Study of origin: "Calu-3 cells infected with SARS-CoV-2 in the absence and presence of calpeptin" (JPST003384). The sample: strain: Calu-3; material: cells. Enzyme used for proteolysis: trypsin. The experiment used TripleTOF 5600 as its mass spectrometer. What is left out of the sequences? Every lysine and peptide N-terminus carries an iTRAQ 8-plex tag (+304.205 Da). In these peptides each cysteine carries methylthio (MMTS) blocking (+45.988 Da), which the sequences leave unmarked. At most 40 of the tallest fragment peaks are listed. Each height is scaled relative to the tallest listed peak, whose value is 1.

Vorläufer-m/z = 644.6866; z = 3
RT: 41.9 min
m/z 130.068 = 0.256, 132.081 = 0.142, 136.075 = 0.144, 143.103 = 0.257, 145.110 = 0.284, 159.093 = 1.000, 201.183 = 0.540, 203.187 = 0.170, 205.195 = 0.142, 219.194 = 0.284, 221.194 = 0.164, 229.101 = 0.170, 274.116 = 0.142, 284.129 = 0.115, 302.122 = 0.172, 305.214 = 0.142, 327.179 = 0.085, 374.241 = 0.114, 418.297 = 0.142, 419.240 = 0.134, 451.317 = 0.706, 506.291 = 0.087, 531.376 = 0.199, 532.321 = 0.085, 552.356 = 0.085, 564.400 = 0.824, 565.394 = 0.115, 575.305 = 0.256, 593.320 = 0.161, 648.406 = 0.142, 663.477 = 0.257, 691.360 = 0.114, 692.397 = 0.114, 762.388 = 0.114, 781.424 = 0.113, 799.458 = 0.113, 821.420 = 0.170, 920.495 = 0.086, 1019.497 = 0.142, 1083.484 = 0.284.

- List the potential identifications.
  * SNSVEM[Oxidation]DWVLK (confidence 0.99)

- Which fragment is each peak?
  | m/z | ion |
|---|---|
| 159.093 | imm(W) |
| 305.214 | tag ion |
| 451.317 | y1 |
| 506.291 | b2 |
| 564.400 | y2 |
| 575.305 | b3-H2O |
| 593.320 | b3 |
| 663.477 | y3 |
| 692.397 | b4 |
| 762.388 | y10-NH3(2+) |
| 821.420 | b5 |
| 1019.497 | b7-CH4SO |
| 1083.484 | b7 |

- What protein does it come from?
  Heterogeneous nuclear ribonucleoprotein H2 (HNRNPH2, P55795), residues 88 to 98.